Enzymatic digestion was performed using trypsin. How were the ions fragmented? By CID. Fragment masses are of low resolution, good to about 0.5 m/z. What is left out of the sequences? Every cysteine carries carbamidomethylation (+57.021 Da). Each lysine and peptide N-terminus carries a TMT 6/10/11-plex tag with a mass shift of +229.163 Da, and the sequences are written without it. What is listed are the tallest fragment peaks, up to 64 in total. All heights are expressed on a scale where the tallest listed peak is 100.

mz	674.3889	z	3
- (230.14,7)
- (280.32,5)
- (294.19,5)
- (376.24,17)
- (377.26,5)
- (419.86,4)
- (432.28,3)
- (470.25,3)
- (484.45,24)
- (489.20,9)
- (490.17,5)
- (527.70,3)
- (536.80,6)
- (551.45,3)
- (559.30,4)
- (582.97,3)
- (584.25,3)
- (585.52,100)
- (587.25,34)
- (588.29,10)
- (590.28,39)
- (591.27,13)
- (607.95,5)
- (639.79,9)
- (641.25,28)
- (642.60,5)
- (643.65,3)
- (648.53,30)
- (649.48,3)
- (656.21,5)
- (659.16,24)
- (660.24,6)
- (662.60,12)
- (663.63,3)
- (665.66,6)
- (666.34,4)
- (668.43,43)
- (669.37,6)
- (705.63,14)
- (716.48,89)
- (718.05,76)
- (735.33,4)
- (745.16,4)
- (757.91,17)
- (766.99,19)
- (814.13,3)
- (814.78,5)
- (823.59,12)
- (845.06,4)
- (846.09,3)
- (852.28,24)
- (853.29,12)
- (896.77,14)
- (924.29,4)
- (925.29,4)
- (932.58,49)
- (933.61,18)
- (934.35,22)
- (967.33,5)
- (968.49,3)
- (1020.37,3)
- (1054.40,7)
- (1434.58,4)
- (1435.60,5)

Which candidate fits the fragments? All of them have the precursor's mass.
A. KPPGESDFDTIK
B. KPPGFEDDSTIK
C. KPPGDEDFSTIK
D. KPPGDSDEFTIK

The peptide is KPPGESDFDTIK (A).

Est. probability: 99%
Fragment ions: 585.52 = b7(2+), 716.48 = b9(2+), 718.05 = y11(2+), 668.43 = parent-H2O(3+), 590.28 = y3, 587.25 = b1, 659.16 = b8(2+), 484.45 = y6(2+) or b5(2+), 852.28 = y5, 766.99 = b10(2+), 376.24 = y1, 757.91 = b10-H2O(2+), 591.27 = y3 13C, 853.29 = y5 13C, 823.59 = b11(2+), 588.29 = b1 13C, 489.20 = y2, 377.26 = y1 13C, 294.19 = b1(2+), 666.34 = b2-H2O, 559.30 = a1, 419.86 = b4(2+), 1434.58 = y11